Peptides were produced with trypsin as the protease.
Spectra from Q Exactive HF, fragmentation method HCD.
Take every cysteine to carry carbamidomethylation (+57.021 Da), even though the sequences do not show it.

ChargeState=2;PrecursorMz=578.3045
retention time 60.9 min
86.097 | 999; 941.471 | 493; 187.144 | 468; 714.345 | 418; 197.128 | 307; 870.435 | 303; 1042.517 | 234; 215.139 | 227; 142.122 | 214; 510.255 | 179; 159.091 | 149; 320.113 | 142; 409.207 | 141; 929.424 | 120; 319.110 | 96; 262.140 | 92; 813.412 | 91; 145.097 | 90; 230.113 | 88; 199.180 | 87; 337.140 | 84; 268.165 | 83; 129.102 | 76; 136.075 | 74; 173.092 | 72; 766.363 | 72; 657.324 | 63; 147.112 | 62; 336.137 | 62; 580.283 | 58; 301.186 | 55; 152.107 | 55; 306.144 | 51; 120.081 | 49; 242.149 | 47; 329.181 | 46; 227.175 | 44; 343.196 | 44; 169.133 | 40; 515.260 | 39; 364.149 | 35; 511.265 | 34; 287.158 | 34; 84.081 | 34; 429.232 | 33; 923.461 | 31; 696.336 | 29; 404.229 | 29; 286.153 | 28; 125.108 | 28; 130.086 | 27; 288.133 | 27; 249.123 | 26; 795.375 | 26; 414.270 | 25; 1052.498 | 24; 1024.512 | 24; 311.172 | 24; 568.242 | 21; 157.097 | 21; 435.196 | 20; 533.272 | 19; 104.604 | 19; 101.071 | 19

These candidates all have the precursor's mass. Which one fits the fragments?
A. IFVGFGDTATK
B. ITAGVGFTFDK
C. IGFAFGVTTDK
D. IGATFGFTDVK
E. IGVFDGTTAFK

ITAGVGFTFDK, listed as B. Compare the matched b and y ions: 2 for A, 12 for B, 3 for C, 5 for D and 2 for E.

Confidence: very strong, 99%
Assigned peaks:
imm. L/I	86.10
y9	941.47
a2	187.14
y6	714.35
b2-H2O	197.13
y8	870.44
y10	1042.52
b2	215.14
y4	510.26
y3	409.21
y2	262.14
y7	813.41
TA-CO internal	145.10
TAG internal	230.11
b3-H2O	268.17
y1-H2O	129.10
TA internal	173.09
y5	657.32
y1	147.11
GFT internal	306.14
imm. F	120.08
TAGV internal	329.18
b4	343.20
TFD internal	364.15
imm. K-NH3	84.08
y9-H2O	923.46
y6-H2O	696.34
y1-NH3	130.09
GFT-H2O internal	288.13
FT internal	249.12
y10-H2O	1024.51
GV internal	157.10